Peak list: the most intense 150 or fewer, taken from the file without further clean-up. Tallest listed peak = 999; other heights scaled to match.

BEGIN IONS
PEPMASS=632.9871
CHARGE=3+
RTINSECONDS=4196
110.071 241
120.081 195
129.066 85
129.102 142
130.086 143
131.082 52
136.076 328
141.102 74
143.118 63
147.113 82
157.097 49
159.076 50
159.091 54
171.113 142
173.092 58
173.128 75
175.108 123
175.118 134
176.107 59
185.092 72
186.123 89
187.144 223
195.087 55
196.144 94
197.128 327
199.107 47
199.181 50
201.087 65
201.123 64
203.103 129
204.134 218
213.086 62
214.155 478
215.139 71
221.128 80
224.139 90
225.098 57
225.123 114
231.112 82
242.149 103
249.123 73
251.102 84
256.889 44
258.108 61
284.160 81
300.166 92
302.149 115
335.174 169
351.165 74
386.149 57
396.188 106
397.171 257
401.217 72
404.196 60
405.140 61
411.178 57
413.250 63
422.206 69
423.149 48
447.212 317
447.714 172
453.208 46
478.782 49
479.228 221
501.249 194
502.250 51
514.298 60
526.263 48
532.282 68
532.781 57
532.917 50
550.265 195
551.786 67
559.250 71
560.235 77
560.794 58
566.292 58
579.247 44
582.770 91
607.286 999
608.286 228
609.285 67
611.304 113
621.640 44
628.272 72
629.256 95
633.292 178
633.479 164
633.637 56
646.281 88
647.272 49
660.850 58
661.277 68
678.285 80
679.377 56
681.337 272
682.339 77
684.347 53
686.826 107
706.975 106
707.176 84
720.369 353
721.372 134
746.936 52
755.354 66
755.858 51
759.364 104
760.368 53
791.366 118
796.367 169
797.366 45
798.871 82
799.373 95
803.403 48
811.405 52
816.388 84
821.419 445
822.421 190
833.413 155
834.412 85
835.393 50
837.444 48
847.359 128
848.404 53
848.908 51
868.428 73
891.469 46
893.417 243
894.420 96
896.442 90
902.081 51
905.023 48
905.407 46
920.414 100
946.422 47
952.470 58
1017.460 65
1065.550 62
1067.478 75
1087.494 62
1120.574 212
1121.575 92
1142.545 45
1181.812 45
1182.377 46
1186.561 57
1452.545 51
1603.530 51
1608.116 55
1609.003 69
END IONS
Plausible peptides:
1) QIGDYSLGK[+114.0429]TLGAGSMGK (confidence 0.99)
Chemical formula: C80H133N23O28S
Error: -0.9 ppm
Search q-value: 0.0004
Protein match: non-specific serine/threonine protein kinase (A0A0F7SIZ0)
Protein positions: 429-446
Protein's organism: Phaffia rhodozyma
Measured neutral mass: 1895.939 Da
Stretches of unproven order: Q1-I2, G3-Y5, S6-L7
Marked peaks: internal GA (129.07), y1-H2O (129.10), y1-NH3 (130.09), Imm-Y (136.08), internal IG-CO (143.12), y1 (147.11), internal IG (171.11), internal SL-CO (173.13), y2-H2O (186.12), internal TL-CO (187.14), internal TL-H2O (197.13), internal SL (201.12), y2 (204.13), a2 (214.16), internal TL (215.14), b2-H2O (224.14), b2-NH3 (225.12), y5-H2O^2 (231.11), b2 (242.15), internal YS (251.10), internal GK[+114.0429] (300.17), y3 (335.17), b4-H2O (396.19), b4-NH3 (397.17), internal GK[+114.0429]T (401.22), y4-H2O (404.20), internal LGK[+114.0429] (413.25), y4 (422.21), internal GDYS (423.15), y5 (479.23), internal LGK[+114.0429]T (514.30), y10^2 (532.28), y10^2 iso1 (532.78), y6 (550.27), y11-H2O^2 (551.79), b5-H2O (559.25), b5-NH3 (560.24), y11^2 (560.79), y7 (607.29), y7 iso1 (608.29), y7 iso2 (609.29), b6-H2O (646.28), b6-NH3 (647.27), y13^2 (660.85), y8 (720.37), y8 iso1 (721.37), b7-H2O (759.36), b7-H2O iso1 (760.37), y9-H2O (803.40), b8-H2O (816.39), y9 (821.42), y9 iso1 (822.42), y11 (1120.57), y11 iso1 (1121.58)

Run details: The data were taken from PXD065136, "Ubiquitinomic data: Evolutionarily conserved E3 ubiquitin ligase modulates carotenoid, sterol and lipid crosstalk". This sample is of Phaffia rhodozyma origin. Sample details: strain: CBS 6938; genotype: wild type; material: cells; time: 12 h culture; extract: K-ε-GG ubiquitin remnant peptide enrichment. Protease used: trypsin. Fragmentation by HCD; spectra measured on Q Exactive HF-X.